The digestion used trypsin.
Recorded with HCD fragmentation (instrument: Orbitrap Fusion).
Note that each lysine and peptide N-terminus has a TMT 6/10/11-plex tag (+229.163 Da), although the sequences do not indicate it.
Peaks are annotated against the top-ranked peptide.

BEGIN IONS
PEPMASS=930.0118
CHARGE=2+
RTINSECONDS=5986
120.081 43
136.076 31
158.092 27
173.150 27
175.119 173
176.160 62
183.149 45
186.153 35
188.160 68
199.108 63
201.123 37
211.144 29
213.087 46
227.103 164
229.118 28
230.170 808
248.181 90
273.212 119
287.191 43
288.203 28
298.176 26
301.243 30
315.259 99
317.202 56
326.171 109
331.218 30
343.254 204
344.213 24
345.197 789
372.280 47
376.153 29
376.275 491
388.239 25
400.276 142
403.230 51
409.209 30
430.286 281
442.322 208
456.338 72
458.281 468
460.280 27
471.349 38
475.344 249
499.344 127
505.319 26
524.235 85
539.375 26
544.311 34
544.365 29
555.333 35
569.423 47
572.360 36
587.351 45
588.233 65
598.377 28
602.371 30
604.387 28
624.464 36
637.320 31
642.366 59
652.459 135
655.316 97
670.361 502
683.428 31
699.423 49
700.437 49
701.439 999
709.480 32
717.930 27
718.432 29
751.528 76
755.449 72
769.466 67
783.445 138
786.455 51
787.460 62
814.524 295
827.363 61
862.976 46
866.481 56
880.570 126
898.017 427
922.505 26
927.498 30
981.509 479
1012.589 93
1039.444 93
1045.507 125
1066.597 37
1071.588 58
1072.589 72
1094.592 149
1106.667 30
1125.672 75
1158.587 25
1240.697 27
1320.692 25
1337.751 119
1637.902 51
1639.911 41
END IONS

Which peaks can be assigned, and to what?
376.275 (y(1)); 475.344 (y(2)); 604.387 (y(3)); 701.439 (y(4)); 814.524 (y(5)); 345.197 (b(1)); 458.281 (b(2)); 555.333 (b(3)); 670.361 (b(4)); 783.445 (b(5)); 1045.507 (b(7)); 1158.587 (b(8)); 683.428 (y(4)-H2O); 1012.589 (y(7)-CH4SO); 1125.672 (y(8)-CH4SO); 1240.697 (y(9)-CH4SO); 1337.751 (y(10)-CH4SO); 866.481 (b(6)-CH4SO); 981.509 (b(7)-CH4SO); 1094.592 (b(8)-CH4SO); 1320.692 (b(10)-CH4SO); 317.202 (a(1)); 430.286 (a(2)); 642.366 (a(4)); 755.449 (a(5)); 898.017 (precursor-CH4SO^2); 183.149 (int LP-CO); 199.108 (int PE-CO); 201.123 (int DL-CO); 211.144 (int LP); 213.087 (int PD); 227.103 (int PE); 229.118 (int DL); 326.171 (int LPD); 376.153 (int DLM(ox)); 588.233 (int PDLM(ox)D); 230.170 (cleaved tag)

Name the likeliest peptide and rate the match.
DLPDLM(ox)DIPEVK, probability 99%

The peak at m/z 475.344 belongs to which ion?
The ion y(2) accounts for m/z 475.344: the last 2 residues (VK), charge 1+.

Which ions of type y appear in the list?
y1, y2, y3, y4 and y5.

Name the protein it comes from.
LD24679p (Ar5, Q9VHX4), residues 232 to 243.